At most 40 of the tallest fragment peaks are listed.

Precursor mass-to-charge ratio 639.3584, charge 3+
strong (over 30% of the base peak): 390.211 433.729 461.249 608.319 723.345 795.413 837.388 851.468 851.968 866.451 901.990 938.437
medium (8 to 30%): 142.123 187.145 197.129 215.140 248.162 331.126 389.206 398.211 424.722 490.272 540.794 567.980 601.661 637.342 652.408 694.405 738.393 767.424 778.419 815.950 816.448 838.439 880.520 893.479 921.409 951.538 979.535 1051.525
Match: LTANEHEKLIDKYLTK
Probability: 99%
Next best: -
Formula: C86H142N22O27 | Calculated mass: 1915.0415 Da | Precursor mass error: +6.2 ppm | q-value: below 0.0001 | Source protein: ATP synthase subunit b (atpF, Q72E00) | Protein positions: 157-172 | Order not shown by the fragments: N4-E5, H6-L9, I10-D11, K12-Y13, T15-K16
What each peak is:
- 248.162: y2
- 652.408: y5
- 880.520: y7
- 694.405: y11++
- 815.950: y13++
- 851.468: y14++
- 567.980: y14+++
- 901.990: y15++
- 601.661: y15+++
- 215.140: b2
- 778.419: b13++
- 893.479: y15-NH3++
- 197.129: b2-H2O
- 187.145: a2
- 816.448: y13++ iso1
- 851.968: y14++ iso1
Probably mixed in: AGRPPSATGAITNDFAGASR, charge 3, m/z 639.66; its peaks: y4 390.211, y5 461.249, y6 608.319, b7 637.342, y7 723.345, b8 738.393, b9 795.413, y8 837.388, b10 866.451, y9 938.437, b11 979.535, y10 1051.525

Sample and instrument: Organisms in this study: Nitratidesulfovibrio vulgaris str. Hildenborough and Methanococcus maripaludis S2. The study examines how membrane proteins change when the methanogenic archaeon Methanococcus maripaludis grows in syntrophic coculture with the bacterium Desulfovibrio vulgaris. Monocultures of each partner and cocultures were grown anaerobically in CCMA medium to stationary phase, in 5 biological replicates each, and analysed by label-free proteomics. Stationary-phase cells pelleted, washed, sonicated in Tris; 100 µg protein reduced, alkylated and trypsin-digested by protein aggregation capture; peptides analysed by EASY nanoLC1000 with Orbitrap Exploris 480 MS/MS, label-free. Conditions of this sample: material: whole cells; medium: CCMA medium, anaerobic, 37 °C; time: stationary phase. Proteins were digested with trypsin. MS2 spectra: HCD, acquired on Orbitrap Exploris 480.